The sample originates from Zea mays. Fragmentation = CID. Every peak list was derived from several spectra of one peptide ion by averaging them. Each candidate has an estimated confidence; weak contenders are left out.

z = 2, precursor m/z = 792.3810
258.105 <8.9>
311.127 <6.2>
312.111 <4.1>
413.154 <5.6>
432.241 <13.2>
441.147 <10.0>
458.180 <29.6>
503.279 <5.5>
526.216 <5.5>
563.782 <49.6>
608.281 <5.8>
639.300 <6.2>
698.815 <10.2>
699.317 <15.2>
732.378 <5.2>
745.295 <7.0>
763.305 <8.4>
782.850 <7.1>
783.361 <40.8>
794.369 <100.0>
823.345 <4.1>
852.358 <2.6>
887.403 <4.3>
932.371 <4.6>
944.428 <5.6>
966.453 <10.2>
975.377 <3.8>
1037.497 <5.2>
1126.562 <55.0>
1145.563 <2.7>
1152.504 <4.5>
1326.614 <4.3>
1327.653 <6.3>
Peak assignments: y4 at 432.241; y5 at 503.279; y7 at 732.378; y11 at 1126.562; y11^2+ at 563.782; y13 at 1326.614; b2 at 258.105; b4 at 458.180; b8 at 852.358; b11 at 1152.504; b3-18 at 311.127; b3-17 at 312.111; b4-17 at 441.147; parent-18^2+ at 783.361
Possible peptides:
- QEAEPPAETQAPTSK 90%
Elemental formula: C66H106N18O27 | Matched intensity: 52%